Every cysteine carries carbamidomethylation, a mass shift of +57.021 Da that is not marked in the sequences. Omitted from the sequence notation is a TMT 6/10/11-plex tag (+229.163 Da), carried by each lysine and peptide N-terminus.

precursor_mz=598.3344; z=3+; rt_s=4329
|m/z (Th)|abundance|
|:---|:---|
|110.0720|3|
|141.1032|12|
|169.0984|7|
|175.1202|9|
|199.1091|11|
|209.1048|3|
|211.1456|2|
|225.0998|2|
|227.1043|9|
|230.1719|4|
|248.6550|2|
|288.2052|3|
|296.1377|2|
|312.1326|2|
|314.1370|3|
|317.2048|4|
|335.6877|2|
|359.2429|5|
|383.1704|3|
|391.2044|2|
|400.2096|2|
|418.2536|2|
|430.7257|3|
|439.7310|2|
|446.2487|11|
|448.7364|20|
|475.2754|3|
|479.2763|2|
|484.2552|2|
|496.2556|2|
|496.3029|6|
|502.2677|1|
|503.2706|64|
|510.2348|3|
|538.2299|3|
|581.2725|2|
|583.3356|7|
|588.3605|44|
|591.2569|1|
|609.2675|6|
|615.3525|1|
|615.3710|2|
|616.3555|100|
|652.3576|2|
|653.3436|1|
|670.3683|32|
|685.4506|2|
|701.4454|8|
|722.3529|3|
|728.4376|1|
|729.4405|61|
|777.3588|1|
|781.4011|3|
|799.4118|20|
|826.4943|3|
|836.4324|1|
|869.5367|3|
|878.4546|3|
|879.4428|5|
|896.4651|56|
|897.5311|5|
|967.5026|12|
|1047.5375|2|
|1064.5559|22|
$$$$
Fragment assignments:
- Imm-H, 110.07
- int PA-CO, 141.10
- int PA, 169.10
- y(1), 175.12
- int PE-CO, 199.11
- int HA, 209.10
- int LP, 211.15
- int SH, 225.10
- int PE, 227.10
- intact tag, 230.17
- y(4)++, 248.66
- y(2), 288.21
- int SHA, 296.14
- int SSH, 312.13
- int PES, 314.14
- b(1), 317.20
- y(6)++, 335.69
- y(3), 359.24
- int SSHA, 383.17
- y(7)-H2O++, 391.20
- y(7)++, 400.21
- a(2), 418.25
- y(8)-H2O++, 439.73
- b(2), 446.25
- y(8)++, 448.74
- a(3), 475.28
- y(4)-NH3, 479.28
- y(9)++, 484.26
- y(4), 496.30
- b(3), 503.27
- int PESSH, 538.23
- y(5), 583.34
- a(4), 588.36
- int PESSHA, 609.27
- b(4), 616.36
- y(6)-H2O, 652.36
- y(6)-NH3, 653.34
- y(6), 670.37
- a(5), 701.45
- b(5), 729.44
- y(7)-H2O, 781.40
- y(7), 799.41
- b(6), 826.49
- a(7), 869.54
- y(8)-H2O, 878.45
- y(8)-NH3, 879.44
- y(8), 896.47
- b(7), 897.53
- y(9), 967.50
- y(10)-NH3, 1047.54
- y(10), 1064.56
Ranking:
#1 SEGILPAPESSHALR | confident, 99%
Mods: only the fixed ones
Formula: C75[13C]4H130N21[15N]O25
Mass error: +7.3 ppm
Matched intensity: 96%
Backbone bonds with an ion: 14 of 14
Organism: Desulfitobacterium hafniense
Neutral mass: 1791.981 Da

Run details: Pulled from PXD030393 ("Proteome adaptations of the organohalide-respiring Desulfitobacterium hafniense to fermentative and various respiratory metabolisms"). This sample is of Desulfitobacterium hafniense DCB-2 origin. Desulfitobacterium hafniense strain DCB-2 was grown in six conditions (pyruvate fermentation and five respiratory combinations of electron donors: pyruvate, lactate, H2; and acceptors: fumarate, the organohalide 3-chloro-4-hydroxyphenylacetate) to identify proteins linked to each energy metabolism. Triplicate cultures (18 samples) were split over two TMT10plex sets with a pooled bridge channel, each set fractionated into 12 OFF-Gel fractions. Sample conditions: strain: DCB-2; material: cells; extract: OFF-Gel peptide fraction; fraction: 05. The proteins underwent trypsin digestion. Spectra were recorded on Orbitrap Fusion Lumos using HCD fragmentation.